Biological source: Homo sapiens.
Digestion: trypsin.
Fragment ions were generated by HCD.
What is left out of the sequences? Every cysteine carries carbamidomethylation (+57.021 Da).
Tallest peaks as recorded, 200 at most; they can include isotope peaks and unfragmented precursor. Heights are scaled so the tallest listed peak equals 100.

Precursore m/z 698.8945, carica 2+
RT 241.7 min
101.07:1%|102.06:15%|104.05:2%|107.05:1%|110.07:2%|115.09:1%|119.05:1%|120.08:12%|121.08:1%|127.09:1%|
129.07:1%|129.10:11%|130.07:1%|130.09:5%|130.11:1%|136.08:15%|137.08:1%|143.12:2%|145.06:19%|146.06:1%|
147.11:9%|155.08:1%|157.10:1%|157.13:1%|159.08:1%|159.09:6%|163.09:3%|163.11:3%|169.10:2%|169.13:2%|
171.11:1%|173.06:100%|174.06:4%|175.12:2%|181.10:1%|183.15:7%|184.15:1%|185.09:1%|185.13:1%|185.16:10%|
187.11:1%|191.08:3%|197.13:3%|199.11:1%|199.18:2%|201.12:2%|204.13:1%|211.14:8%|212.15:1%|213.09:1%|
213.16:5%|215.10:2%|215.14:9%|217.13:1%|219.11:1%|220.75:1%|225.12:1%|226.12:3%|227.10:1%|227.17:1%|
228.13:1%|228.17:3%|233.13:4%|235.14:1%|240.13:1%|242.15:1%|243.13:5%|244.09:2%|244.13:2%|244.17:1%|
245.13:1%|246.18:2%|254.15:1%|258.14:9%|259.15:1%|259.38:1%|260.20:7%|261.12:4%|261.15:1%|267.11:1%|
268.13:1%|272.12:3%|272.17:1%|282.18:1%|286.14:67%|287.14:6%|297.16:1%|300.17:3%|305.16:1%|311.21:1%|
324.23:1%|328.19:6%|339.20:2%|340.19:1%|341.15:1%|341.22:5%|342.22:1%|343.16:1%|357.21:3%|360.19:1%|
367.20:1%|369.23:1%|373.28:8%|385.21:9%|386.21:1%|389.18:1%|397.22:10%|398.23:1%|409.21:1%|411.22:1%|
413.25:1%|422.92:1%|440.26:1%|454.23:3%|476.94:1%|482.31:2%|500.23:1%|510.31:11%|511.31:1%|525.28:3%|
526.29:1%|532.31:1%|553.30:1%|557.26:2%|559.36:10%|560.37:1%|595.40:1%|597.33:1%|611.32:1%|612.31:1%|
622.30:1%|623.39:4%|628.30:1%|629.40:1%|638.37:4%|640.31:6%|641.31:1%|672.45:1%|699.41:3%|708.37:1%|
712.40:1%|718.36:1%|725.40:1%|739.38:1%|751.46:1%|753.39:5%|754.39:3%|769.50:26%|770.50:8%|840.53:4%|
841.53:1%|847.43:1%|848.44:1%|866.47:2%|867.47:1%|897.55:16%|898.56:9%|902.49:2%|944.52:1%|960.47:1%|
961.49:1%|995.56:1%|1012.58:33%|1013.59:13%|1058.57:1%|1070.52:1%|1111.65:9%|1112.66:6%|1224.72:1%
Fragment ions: 147.11 y1, 260.20 y2, 373.28 y3, 559.36 y4, 769.50 y6, 840.53 y7, 897.55 y8, 1012.58 y9, 1111.65 y10, 173.06 b1, 286.14 b2, 385.21 b3, 500.23 b4, 557.26 b5, 628.30 b6, 129.10 y1-18, 130.09 y1-17, 995.56 y9-17, 268.13 b2-18, 367.20 b3-18, 145.06 a1, 258.14 a2, 357.21 a3, 101.07 int(GA-28), 129.07 int(GA), 169.10 int(AP), 183.15 int(PL-28), 185.16 int(LV-28), 187.11 int(VD-28), 199.18 int(LL-28), 211.14 int(PL), 213.16 int(LV), 215.10 int(VD), 226.12 int(GAP), 227.17 int(LL), 244.09 int(DGA), 272.12 int(VDG), 272.17 int(LW-28), 282.18 int(APL), 300.17 int(LW), 328.19 int(LVD), 339.20 int(GAPL), 341.15 int(DGAP), 343.16 int(VDGA), 397.22 int(PLW), 413.25 int(LWL), 510.31 int(PLWL), 623.39 int(PLWLL), 102.06 immonium E, 159.09 immonium W, 130.11 y1-18 iso1, 146.06 a1 iso1, 174.06 b1 iso1, 184.15 int(PL-28) iso1, 212.15 int(PL) iso1, 259.15 a2 iso1, 287.14 b2 iso1, 386.21 b3 iso1, 398.23 int(PLW) iso1, 511.31 int(PLWL) iso1, 770.50 y6 iso1, 841.53 y7 iso1, 898.56 y8 iso1, 1013.59 y9 iso1, 1112.66 y10 iso1
Proposed peptide: [Carbamyl]-ELVDGAPLWLLK
Certainty: very strong
Chemical formula: C66H105N15O18; Theoretical neutral mass: 1395.7762 Da; Backbone bonds with an ion: 10 of 11; Protein: F-box only protein 2 (FBXO2, Q9UK22); Protein positions: 80-91; Protein's organism: Homo sapiens; Observed mass: 1395.774 Da; Order not shown by the fragments: P7-L8